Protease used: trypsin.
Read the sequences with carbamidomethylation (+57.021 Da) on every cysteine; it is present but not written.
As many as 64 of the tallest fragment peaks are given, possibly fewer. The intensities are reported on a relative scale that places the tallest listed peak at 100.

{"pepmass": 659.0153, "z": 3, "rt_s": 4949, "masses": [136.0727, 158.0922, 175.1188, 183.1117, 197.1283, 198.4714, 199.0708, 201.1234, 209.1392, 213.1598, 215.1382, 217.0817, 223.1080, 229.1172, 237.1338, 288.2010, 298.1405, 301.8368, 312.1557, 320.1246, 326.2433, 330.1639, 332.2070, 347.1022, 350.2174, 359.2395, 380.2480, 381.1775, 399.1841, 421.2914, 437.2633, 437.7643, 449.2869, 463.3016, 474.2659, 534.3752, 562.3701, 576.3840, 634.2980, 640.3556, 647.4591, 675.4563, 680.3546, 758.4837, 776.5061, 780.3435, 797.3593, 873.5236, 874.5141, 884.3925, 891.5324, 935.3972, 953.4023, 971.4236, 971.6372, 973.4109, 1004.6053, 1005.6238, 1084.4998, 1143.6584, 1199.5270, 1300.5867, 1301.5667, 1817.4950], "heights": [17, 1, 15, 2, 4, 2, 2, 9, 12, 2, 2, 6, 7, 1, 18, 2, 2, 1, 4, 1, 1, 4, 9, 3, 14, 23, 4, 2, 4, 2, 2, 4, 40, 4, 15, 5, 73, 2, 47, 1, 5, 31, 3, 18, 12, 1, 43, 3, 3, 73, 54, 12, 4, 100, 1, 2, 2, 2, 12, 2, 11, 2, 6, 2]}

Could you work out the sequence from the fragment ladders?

The 3+ precursor at m/z 659.0153 corresponds to a neutral mass of 1974.024 Da.

y ions in order from the C-terminus, measured from water plus a proton (19.018):
y1 175.1188: +156.1010 = R
y2 288.2010: +113.0822 = L/I
y3 359.2395: +71.0385 = A
y4 474.2659: +115.0264 = D
y5 634.2980: +160.0321 = C(+57.02)
y6 797.3593: +163.0613 = Y
y7 884.3925: +87.0332 = S
y8 971.4236: +87.0311 = S
y9 1084.4998: +113.0762 = L/I
y10 1199.5270: +115.0272 = D
y11 1300.5867: +101.0597 = T
MH+ exceeds the last y ion by 674.44, corresponding to residues not identified by this step

b ladder, starting at 1.007 for a proton, read from the N-terminus:
b2 237.1338: +236.1265 = a gap, perhaps H + V
b3 350.2174: +113.0836 = L/I
b4 449.2869: +99.0695 = V
b5 562.3701: +113.0832 = L/I
b6 675.4563: +113.0862 = L/I
b7 776.5061: +101.0498 = T
b8 891.5324: +115.0263 = D
b9 1004.6053: +113.0729 = L/I

Putting the steps together: [236.1265]LVLLTDLSSYCDALR. This is not a full sequence. L stands for leucine or isoleucine, which have the same mass.

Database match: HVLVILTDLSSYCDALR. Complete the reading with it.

The gap of 236.1265 is HV, calculated 236.127.
The whole peptide comes to 1974.024 Da, against 1974.024 measured.

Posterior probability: 99%
Fragment ions: 136.0727 is Imm-Y, 158.0922 is y1-NH3, 175.1188 is y1, 183.1117 is internal-LS-H2O, 197.1283 is internal-LT-H2O, 199.0708 is internal-TD-H2O, 201.1234 is internal-LS, 209.1392 is a2, 213.1598 is internal-VL, 215.1382 is internal-LT, 217.0817 is internal-TD, 229.1172 is internal-DL, 237.1338 is b2, 288.2010 is y2, 312.1557 is internal-LTD-H2O, 326.2433 is internal-LVI, 330.1639 is internal-LTD, 332.2070 is b3-H2O, 347.1022 is internal-CDA, 350.2174 is b3, 359.2395 is y3, 399.1841 is y6++, 421.2914 is a4, 437.2633 is b8-H2O++, 449.2869 is b4, 474.2659 is y4, 534.3752 is a5, 562.3701 is b5, 634.2980 is y5, 647.4591 is a6, 675.4563 is b6, 758.4837 is b7-H2O, 776.5061 is b7, 797.3593 is y6, 873.5236 is b8-H2O, 884.3925 is y7, 891.5324 is b8, 953.4023 is y8-H2O, 971.4236 is y8, 1004.6053 is b9, 1084.4998 is y9, 1199.5270 is y10, 1300.5867 is y11